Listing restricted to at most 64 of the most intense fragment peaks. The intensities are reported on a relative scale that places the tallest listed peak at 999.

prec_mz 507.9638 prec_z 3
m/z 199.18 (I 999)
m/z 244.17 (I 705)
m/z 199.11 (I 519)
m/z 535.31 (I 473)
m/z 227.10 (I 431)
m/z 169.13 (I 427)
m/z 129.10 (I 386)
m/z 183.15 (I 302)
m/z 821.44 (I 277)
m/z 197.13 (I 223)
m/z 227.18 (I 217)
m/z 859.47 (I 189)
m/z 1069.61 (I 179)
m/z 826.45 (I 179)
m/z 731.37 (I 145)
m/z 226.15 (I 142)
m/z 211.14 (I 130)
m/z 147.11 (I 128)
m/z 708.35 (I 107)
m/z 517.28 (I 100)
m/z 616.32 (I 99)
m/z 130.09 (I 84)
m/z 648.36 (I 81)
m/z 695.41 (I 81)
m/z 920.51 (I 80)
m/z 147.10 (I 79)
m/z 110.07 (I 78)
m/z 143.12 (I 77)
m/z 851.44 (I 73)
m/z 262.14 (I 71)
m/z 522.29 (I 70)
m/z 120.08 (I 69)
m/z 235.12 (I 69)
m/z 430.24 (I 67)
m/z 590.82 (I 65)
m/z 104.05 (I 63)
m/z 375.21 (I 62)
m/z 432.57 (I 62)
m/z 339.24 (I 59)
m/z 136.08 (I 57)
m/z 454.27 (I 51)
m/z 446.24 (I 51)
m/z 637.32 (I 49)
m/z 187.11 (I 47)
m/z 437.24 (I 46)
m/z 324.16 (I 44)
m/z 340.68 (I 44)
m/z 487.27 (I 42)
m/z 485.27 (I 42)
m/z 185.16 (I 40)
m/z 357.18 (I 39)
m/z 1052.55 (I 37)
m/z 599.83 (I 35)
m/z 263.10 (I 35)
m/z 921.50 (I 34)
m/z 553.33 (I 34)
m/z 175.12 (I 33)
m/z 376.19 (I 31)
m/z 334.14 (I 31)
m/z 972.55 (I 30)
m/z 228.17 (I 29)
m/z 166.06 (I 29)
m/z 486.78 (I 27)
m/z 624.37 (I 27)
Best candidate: LLPEPIKDVAAMPK
Probability: 0.99
Chemical formula: C70H120N16O19S | Mass error: +3.9 ppm | Share of listed intensity explained: 68% | Cleavages seen: 10 of 13 | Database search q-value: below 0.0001
Annotated peaks: [(199.18, "a2"), (244.17, "y2"), (199.11, "int. PE-CO"), (535.31, "y10++"), (227.10, "int. PE"), (129.10, "y1-H2O"), (183.15, "int. LP-CO"), (227.18, "b2"), (859.47, "y8"), (1069.61, "y10"), (731.37, "y7"), (226.15, "y2-H2O"), (211.14, "int. LP"), (147.11, "y1"), (517.28, "y5"), (130.09, "y1-NH3"), (648.36, "y12++"), (430.24, "y8++"), (590.82, "y11-H2O++"), (104.05, "imm(M)"), (432.57, "y12+++"), (339.24, "int. PIK"), (454.27, "int. PIKD"), (446.24, "y4"), (437.24, "int. LPEP"), (324.16, "int. PEP"), (357.18, "int. DVAA"), (599.83, "y11++"), (553.33, "int. PIKDV"), (972.55, "y9"), (486.78, "y9++")]

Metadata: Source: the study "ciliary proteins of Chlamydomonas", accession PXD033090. The sample was taken from Chlamydomonas reinhardtii. Experimental condition: strain: 21gr (CC-1690, mt+); genotype: wild type; material: cilia. Cleavage enzyme: trypsin. Fragmentation was carried out by HCD, with Q Exactive HF as the instrument.